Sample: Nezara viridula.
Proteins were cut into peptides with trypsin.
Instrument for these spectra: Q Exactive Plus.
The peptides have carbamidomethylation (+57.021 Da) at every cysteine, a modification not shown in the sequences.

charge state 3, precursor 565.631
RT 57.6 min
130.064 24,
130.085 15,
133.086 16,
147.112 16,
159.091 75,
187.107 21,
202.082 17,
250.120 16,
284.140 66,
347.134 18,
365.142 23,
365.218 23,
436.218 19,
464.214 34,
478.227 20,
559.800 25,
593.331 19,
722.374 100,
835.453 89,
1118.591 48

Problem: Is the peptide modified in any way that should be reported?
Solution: Modifications to report: none.

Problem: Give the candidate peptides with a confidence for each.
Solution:
1) VSNYIPWIEEVAFK, probability 0.99

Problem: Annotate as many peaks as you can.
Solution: 147.112: y1, 365.218: y3, 593.331: y5, 722.374: y6, 835.453: y7, 1118.591: y9, 559.800: y9²⁺, 187.107: b2, 464.214: b4, 130.085: y1-NH3, 436.218: a4, 202.082: internal SN, 284.140: internal PW, 347.134: internal SNY-H2O, 365.142: internal SNY, 478.227: internal SNYI, 159.091: immonium W

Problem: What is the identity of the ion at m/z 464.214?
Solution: m/z 464.214 represents b4, namely the first 4 residues (VSNY), charge 1+.